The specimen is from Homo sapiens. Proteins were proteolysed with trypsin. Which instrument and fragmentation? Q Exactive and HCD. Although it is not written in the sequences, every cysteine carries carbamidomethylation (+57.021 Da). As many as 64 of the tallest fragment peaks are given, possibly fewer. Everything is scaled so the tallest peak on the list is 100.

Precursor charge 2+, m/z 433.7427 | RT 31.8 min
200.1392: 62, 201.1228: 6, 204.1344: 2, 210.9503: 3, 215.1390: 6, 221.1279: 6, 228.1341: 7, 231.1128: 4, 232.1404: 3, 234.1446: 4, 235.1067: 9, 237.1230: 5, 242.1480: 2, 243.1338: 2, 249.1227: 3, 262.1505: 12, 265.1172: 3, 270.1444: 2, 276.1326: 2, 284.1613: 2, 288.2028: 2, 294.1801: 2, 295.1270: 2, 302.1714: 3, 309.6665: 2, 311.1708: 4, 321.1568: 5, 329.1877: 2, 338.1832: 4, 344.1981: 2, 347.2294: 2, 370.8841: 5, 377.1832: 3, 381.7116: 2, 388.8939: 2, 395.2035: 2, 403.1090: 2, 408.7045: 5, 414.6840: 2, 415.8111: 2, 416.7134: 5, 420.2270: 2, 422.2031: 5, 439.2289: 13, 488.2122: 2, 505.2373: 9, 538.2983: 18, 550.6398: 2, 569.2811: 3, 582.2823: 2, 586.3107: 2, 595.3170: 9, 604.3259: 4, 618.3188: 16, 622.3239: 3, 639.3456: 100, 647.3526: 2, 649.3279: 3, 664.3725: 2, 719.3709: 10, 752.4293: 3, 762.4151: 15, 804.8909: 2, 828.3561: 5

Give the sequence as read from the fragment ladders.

With a charge of 2+, the precursor at m/z 433.7427 amounts to 865.471 Da as a neutral molecule.

Take water plus a proton (19.018) as the start and read the y series from the C-terminus:
y2 338.1832: +319.1654 = perhaps R + Y (order unknown)
y3 439.2289: +101.0457 = T
y4 538.2983: +99.0694 = V
y5 639.3456: +101.0473 = T
y6 752.4293: +113.0837 = L/I
End of the y ladder to MH+: 114.05 = N

So far the sequence reads NLTVT{319.1654}, with masses in place of the unread parts. L is written for L/I.

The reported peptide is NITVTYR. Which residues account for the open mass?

319.1654 Da is YR, whose residues add up to 319.164.
Total: 865.466 Da calculated, 865.471 Da from the precursor.

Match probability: 0.99
Labelled peaks: y5 (639.3456), a2 (200.1392), y4 (538.2983), y3 (439.2289), b2 (228.1341), internal TV (201.1228), internal IT (215.1390), internal TY-CO (237.1230), y2-NH3 (321.1568), y3-NH3 (422.2031), y2 (338.1832), b3-H2O (311.1708), internal TVT (302.1714), y5-NH3 (622.3239), internal TY (265.1172), y6 (752.4293), internal TVT-H2O (284.1613)